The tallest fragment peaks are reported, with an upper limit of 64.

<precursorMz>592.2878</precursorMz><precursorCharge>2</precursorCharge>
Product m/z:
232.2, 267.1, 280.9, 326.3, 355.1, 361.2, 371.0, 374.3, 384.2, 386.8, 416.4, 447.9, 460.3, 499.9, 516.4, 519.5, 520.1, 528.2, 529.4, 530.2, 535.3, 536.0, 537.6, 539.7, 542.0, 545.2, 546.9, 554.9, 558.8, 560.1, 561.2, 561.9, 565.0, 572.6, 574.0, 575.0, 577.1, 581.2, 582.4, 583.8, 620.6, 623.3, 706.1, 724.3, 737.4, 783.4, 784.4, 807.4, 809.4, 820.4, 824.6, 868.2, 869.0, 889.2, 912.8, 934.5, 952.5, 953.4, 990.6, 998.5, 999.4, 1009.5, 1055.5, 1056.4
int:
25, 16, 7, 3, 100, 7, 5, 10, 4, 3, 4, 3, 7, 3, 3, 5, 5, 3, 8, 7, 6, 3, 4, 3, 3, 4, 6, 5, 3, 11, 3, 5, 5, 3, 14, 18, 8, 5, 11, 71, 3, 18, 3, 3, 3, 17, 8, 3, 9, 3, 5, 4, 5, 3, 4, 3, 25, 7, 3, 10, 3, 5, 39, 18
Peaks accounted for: precursor-H2O++ (583.8) | y9 (1055.5) | b8 (952.5) | y2 (232.2) | y5 (623.3) | y9 13C (1056.4) | y6 (783.4) | y8 (998.5) | y6 13C (784.4) | b8 13C (953.4) | y3 (361.2) | y4 (460.3) | b9 (1009.5) | b4-NH3 (384.2) | b8-H2O (934.5) | b6 (724.3) | y8 13C (999.4)
Best match: KGSQC[Carbamidomethyl]YVEGR
Reliability: very strong
Modified residues: carbamidomethylation on C5
Elemental formula: C48H78N16O17S
Calculated monoisotopic mass: 1182.5452 Da
Bond coverage: 8 of 9
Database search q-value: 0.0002

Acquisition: Enzyme used for proteolysis: trypsin. Peptides were fragmented with CID and the spectra were recorded on Orbitrap Fusion. Fragment tolerance: 0.5 m/z.